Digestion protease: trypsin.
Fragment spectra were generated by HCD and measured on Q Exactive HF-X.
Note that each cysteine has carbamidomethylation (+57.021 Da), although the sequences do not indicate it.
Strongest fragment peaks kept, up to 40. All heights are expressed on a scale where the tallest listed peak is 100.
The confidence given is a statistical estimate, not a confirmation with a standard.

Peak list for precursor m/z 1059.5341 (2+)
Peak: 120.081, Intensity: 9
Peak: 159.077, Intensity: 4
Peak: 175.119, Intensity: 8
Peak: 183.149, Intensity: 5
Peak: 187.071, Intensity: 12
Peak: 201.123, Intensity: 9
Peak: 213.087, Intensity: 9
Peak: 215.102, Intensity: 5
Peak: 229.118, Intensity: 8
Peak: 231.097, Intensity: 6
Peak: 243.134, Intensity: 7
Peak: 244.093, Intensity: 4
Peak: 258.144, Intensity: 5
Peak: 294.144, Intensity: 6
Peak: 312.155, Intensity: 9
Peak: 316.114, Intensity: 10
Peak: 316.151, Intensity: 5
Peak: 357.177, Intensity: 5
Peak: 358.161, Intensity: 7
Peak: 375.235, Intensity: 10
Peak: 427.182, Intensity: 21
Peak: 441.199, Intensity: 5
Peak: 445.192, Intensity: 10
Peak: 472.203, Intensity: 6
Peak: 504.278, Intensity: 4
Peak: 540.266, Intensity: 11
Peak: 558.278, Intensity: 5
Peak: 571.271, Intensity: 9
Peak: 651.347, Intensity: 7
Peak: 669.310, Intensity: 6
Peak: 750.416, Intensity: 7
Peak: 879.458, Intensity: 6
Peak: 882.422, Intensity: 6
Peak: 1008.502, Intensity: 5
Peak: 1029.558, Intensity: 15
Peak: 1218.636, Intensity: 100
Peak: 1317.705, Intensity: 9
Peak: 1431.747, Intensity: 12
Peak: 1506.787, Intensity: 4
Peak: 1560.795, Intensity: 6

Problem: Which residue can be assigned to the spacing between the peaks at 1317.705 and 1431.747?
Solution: Taking the difference yields 114.042, in agreement with asparagine (N), residue mass 114.043.

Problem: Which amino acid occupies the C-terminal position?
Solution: R, arginine.

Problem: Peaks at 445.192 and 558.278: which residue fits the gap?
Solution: The gap comes to 113.086. The residue that fits is leucine or isoleucine (L/I), residue mass 113.084.

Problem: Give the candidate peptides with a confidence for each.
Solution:
#1 ETVDLENVPIEEVFESLR | 99%

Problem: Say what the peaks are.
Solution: 120.081 immonium F; 175.119 y(1)+; 201.123 internal-TV; 213.087 b(2)-H2O+; 215.102 internal-VD; 229.118 internal-DL; 231.097 b(2)+; 243.134 internal-LE; 244.093 internal-EN; 312.155 b(3)-H2O+; 316.151 internal-TVD; 357.177 internal-LEN; 358.161 internal-DLE; 375.235 y(3)+; 427.182 b(4)-H2O+; 445.192 b(4)+; 472.203 internal-DLEN; 504.278 y(4)+; 540.266 b(5)-H2O+; 558.278 b(5)+; 651.347 y(5)+; 669.310 b(6)-H2O+; 750.416 y(6)+; 879.458 y(7)+; 882.422 b(8)-H2O+; 1008.502 y(8)+; 1218.636 y(10)+; 1317.705 y(11)+; 1431.747 y(12)+; 1560.795 y(13)+

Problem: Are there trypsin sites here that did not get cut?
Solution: Missed sites: 0.

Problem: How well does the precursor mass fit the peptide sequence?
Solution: A theoretical m/z of 1059.5337 puts the error at +0.4 ppm.